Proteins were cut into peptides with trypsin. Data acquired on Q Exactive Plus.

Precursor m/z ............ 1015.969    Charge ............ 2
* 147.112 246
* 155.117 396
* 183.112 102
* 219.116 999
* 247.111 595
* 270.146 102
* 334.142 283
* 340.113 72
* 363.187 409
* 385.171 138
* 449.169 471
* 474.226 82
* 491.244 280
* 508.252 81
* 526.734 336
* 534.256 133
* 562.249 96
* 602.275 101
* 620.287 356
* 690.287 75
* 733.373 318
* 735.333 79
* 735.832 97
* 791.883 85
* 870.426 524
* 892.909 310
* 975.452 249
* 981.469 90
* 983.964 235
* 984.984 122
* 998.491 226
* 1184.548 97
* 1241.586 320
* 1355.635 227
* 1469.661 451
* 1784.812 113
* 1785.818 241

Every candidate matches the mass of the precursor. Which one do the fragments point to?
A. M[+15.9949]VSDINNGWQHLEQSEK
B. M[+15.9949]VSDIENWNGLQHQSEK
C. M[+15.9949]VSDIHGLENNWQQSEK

A, i.e. M[+15.9949]VSDINNGWQHLEQSEK. Matched b and y ions stand at 18 for A, 12 for B and 12 for C.

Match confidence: high, 99%
Fragment ions: y1 147.112; y3 363.187; y4 491.244; y5 620.287; y6 733.373; y7 870.426; y8 998.491; y10 1241.586; y11 1355.635; y12 1469.661; y12^2 735.333; y13^2 791.883; y15 1784.812; y15^2 892.909; b2 247.111; b3 334.142; b4 449.169; b5 562.249; y5-H2O 602.275; y8-NH3 981.469; b2-CH4SO 183.112; b3-CH4SO 270.146; b4-CH4SO 385.171; a2 219.116; a5 534.256; prec-CH4SO^2 983.964; int(QHLE) 508.252; y12^2 M+1 735.832